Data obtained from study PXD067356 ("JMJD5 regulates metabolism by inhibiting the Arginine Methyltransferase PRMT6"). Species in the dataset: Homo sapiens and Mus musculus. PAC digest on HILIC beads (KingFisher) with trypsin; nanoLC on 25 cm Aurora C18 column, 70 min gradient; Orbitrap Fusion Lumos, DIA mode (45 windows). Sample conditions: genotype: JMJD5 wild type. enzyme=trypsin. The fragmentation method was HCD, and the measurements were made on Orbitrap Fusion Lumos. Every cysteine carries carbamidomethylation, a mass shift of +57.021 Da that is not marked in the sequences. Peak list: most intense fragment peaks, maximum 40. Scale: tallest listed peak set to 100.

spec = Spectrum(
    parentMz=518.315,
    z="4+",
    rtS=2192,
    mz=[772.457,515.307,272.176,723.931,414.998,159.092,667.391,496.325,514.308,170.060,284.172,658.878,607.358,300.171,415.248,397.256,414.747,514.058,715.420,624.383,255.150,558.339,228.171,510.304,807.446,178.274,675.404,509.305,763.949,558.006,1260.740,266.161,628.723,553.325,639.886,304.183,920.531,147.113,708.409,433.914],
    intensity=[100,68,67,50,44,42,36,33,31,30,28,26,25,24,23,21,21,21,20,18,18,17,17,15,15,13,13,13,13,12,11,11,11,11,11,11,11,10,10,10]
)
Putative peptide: WIVKPPASARGIGIQVIHK [0.99]
Theoretical neutral mass: 2069.2262 Da
Explained intensity: 77%
Bonds covered: 13 of 18
Residues whose order the peaks leave open: S8-G13
Marked peaks: 147.113 = y1, 284.172 = y2, 397.256 = y3, 496.325 = y4, 639.886 = y12++, 675.404 = y13++, 772.457 = y15++, 515.307 = y15+++, 558.006 = y16+++, 628.723 = y18+++, 300.171 = b2, 624.383 = b5, 667.391 = b13++, 723.931 = b14++, 266.161 = y2-H2O, 763.949 = y15-NH3++, 510.304 = b4-NH3, 607.358 = b5-NH3, 304.183 = b5-NH3++, 658.878 = b13-NH3++, 715.420 = b14-NH3++, 272.176 = a2, 514.058 = precursor-NH3++++, 228.171 = VK internal, 159.092 = immonium W, 514.308 = precursor-NH3++++ isotope, 558.339 = y16+++ isotope